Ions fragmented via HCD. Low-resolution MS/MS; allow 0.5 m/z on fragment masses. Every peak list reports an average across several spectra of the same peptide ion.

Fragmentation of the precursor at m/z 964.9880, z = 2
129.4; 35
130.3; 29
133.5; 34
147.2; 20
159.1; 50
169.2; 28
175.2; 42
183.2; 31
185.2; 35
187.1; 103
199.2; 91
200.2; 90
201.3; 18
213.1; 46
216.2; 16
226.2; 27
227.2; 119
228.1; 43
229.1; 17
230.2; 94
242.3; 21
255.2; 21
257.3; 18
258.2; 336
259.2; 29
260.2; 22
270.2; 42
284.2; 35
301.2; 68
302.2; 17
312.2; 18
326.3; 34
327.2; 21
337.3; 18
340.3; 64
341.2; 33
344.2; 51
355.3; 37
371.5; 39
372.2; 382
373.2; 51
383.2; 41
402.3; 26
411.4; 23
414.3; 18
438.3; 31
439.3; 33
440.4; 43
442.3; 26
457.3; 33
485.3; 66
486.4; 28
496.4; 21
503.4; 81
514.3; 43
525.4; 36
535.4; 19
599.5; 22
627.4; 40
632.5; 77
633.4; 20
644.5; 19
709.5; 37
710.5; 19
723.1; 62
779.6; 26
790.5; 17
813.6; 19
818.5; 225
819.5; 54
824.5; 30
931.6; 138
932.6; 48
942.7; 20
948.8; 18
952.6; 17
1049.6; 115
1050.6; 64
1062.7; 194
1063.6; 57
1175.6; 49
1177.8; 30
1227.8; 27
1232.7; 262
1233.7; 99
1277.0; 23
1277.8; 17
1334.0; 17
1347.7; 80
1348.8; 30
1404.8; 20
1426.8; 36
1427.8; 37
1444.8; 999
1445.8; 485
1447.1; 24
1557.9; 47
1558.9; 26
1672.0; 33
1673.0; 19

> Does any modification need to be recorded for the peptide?
Negative.

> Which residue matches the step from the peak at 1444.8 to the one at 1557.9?
Between the peaks lies a gap of 113.1, matching leucine or isoleucine (L/I), for which the residue mass is 113.1.

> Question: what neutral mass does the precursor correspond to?
1927.961 Da, i.e. (m/z − 1.00728) × 2.

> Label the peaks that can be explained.
175.2 (y1+ +R) | 402.3 (y3+ +NL) | 503.4 (y4+ +T) | 632.5 (y5+ +E) | 818.5 (y6+ +W) | 931.6 (y7+ +I) | 1062.7 (y8+ +M) | 1175.6 (y9+ +L) | 1232.7 (y10+ +G) | 1347.7 (y11+ +D) | 1444.8 (y12+ +P) | 723.1 (y12++) | 1557.9 (y13+ +L) | 779.6 (y13++) | 1672.0 (y14+ +N) | 258.2 (b2+ +AW) | 372.2 (b3+ +N) | 270.2 (y2-H2O+) | 1427.8 (y12-NH3+) | 355.3 (b3-NH3+) | 230.2 (a2+) | 344.2 (a3+) | 457.3 (a4+) | 159.1 (immonium W) | 373.2 (b3+ isotope) | 633.4 (y5+ isotope) | 819.5 (y6+ isotope) | 932.6 (y7+ isotope) | 1063.6 (y8+ isotope) | 1233.7 (y10+ isotope) | 1348.8 (y11+ isotope) | 1445.8 (y12+ isotope) | 1558.9 (y13+ isotope) | 1673.0 (y14+ isotope)

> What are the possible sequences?
AWNLPDGLMIWETNLR
Match confidence: 99%

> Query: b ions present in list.
b2 and b3.

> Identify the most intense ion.
The peak at m/z 1444.8 is y12+: the last 12 residues (PDGLMIWETNLR), charge 1+.